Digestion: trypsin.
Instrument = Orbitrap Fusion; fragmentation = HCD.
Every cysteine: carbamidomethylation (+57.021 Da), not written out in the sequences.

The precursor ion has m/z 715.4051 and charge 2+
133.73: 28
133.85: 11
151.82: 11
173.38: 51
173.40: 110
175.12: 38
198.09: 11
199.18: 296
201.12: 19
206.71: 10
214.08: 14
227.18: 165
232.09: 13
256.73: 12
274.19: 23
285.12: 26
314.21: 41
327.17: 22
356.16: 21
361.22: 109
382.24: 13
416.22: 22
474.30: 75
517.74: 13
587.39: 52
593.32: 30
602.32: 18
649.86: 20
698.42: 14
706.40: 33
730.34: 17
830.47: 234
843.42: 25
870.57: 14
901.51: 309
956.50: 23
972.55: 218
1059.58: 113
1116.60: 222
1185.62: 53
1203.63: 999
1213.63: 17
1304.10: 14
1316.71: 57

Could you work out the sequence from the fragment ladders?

In neutral form, the 2+ precursor at m/z 715.4051 has a mass of 1428.796 Da.

In the y series, reading runs from the C-terminus and begins at water plus a proton (19.018):
y1 175.12: +156.10 = R
y2 274.19: +99.07 = V
y3 361.22: +87.03 = S
y4 474.30: +113.08 = L/I
y5 587.39: +113.09 = L/I
y7 830.47: +243.08 = a gap, perhaps D + Q, or E + N
y8 901.51: +71.04 = A
y9 972.55: +71.04 = A
y10 1059.58: +87.03 = S
y11 1116.60: +57.02 = G
y12 1203.63: +87.03 = S
y13 1316.71: +113.08 = L/I
The gap from the last y ion to the whole peptide (MH+) is 113.09, which corresponds to L/I

b series, read from the N-terminus, starting from a proton (1.007):
b2 227.18: +226.17 = tentatively L/I + L/I
b3 314.21: +87.03 = S
b? 843.42: +529.21 = residues left unassigned
b? 956.50: +113.08 = L/I

The steps fix LLSGSAA(243.08 Da)LLSVR, where a mass stands for residues that they leave open. I and L are not distinguished.

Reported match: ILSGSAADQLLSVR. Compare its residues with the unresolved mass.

243.08 = DQ (calculated 243.086)
Its calculated mass is 1428.794 Da, and the precursor gives 1428.796.

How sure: 0.99
Assignments:
mz,ion
175.12,y1
199.18,a2
201.12,int LS
214.08,int SGS-H2O
227.18,b2
232.09,int SGS
274.19,y2
314.21,b3
361.22,y3
474.30,y4
587.39,y5
593.32,y12-H2O++
602.32,y12++
649.86,y13-H2O++
698.42,y6-NH3
706.40,prec-H2O++
830.47,y7
843.42,b9
901.51,y8
956.50,b10
972.55,y9
1059.58,y10
1116.60,y11
1185.62,y12-H2O
1203.63,y12
1316.71,y13